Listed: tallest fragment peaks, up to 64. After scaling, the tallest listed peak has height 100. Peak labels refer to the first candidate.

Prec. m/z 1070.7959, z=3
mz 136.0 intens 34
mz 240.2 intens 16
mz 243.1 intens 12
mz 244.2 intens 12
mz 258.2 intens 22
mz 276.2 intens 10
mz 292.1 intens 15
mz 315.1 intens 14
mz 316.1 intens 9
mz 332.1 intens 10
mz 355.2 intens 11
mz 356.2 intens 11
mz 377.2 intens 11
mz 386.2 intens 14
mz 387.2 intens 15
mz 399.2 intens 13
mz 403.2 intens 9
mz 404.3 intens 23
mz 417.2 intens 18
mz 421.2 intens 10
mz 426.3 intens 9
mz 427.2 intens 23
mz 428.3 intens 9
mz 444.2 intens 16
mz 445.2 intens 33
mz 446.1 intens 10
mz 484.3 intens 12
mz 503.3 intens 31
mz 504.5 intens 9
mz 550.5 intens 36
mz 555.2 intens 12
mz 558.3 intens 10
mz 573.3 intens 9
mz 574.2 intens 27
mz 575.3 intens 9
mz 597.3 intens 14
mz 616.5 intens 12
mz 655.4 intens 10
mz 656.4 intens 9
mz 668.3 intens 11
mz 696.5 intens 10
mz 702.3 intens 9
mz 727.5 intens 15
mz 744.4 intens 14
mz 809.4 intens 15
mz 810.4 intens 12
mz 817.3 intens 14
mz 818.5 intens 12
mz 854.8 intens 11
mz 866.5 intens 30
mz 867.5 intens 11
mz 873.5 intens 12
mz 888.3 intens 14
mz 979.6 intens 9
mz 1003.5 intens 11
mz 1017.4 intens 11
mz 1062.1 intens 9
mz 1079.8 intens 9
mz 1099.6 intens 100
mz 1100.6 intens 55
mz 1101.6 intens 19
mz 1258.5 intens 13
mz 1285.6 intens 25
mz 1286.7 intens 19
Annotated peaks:
276.2  y2 +EK
404.3  y3 +Q
503.3  y4 +V
616.5  y5 +I
744.4  y6 +Q
873.5  y7 +E
1099.6  y9 +PE
550.5  y9²⁺
1285.6  y11 +GE
332.1  b3 +C(+39.99)TS
445.2  b4 +L
574.2  b5 +E
702.3  b6 +Q
817.3  b7 +D
888.3  b8 +A
1017.4  b9 +E
1258.5  b11 +QL
386.2  y3-H2O
387.2  y3-NH3
427.2  b4-H2O
417.2  a4
136.0  imm(Y)
428.3  b4-H2O isotope
446.1  b4 isotope
504.5  y4 isotope
575.3  b5 isotope
1100.6  y9 isotope
1286.7  y11 isotope
Rank 1: C(+39.99)TSLEQDAEQLC(+57.02)SEYQGEPEEQIVQEK, 70%
Precursor neutral mass: 3209.366 Da

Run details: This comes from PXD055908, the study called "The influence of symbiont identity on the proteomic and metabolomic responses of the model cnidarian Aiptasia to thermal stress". The sample material stems from Exaiptasia diaphana. Sample details: material: host tissue fraction (symbionts removed). The proteins had been digested by trypsin. Recorded with HCD fragmentation (instrument: Orbitrap Fusion Lumos). Expect fragment mass errors of up to 0.5 m/z.